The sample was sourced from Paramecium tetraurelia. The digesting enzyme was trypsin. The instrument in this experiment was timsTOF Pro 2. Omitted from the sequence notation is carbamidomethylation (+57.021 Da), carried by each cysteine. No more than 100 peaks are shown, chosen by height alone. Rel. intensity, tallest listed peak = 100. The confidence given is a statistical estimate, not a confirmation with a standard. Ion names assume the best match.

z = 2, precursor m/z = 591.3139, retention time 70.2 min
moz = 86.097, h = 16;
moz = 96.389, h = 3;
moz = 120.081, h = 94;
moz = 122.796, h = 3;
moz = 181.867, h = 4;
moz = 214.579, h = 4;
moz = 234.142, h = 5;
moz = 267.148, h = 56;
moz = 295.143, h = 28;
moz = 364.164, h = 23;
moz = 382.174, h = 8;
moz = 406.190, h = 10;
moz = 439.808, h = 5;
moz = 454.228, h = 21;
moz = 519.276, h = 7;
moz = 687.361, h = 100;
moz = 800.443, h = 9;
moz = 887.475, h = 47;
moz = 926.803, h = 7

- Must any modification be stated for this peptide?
  No, none to report.

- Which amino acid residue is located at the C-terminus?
  Lysine, written K.

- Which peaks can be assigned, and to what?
  y2 +SK 234.142, y4 +GD 406.190, y5 +L 519.276, y7 +PA 687.361, y8 +L 800.443, y9 +S 887.475, b2 +FF 295.143, b3 +S 382.174, b3-H2O 364.164, a2 267.148, int. PALGD 454.228, immonium L/I 86.097, immonium F 120.081

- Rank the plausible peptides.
  1. FFSLPALGDSK | 99%

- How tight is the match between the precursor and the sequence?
  Theoretical m/z = 591.3137, thus error = +0.4 ppm.

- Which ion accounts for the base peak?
  The peak at m/z 687.361 is y7: the last 7 residues (PALGDSK), charge 1+.

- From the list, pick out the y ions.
  y2, y4, y5, y7, y8 and y9.